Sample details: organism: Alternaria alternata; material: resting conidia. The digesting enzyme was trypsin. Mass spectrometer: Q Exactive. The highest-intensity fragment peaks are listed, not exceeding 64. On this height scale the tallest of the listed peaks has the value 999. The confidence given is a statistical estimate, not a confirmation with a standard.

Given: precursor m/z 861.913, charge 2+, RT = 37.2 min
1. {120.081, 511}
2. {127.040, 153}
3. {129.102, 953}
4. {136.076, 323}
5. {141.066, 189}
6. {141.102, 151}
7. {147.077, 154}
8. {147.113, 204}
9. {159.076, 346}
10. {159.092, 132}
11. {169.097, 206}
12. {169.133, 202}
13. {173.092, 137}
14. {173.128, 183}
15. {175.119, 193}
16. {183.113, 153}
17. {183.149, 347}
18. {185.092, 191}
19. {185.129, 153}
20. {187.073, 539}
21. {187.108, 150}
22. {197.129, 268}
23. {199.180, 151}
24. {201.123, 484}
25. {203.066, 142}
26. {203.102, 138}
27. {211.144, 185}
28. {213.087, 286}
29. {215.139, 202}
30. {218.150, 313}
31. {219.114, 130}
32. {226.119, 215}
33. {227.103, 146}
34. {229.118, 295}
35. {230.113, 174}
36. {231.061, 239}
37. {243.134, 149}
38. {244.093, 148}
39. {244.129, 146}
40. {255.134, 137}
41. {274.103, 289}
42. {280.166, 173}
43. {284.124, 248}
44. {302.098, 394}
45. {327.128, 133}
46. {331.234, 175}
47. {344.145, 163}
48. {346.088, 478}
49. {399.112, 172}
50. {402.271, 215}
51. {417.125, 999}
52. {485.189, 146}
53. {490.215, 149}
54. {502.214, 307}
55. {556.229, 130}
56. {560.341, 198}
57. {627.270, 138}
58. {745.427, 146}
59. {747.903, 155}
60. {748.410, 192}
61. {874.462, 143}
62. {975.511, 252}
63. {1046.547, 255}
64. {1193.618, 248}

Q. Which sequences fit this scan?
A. ADDDIFATENASAAIAK [0.99]

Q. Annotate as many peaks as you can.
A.
417.125  b4
129.102  y1-H2O
187.073  b2
120.081  imm. F
201.123  y2-NH3
346.088  int. DDD
302.098  b3
159.076  a2
218.150  y2
274.103  a3
1046.547  y11
975.511  y10
1193.618  y12
402.271  y4
147.113  y1
560.341  y6
331.234  y3
230.113  int. ASA
399.112  b4-H2O
344.145  int. DDI
745.427  y8
874.462  y9

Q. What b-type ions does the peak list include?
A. b2, b3 and b4.

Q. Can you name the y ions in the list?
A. y1, y2, y3, y4, y6, y8, y9, y10, y11 and y12.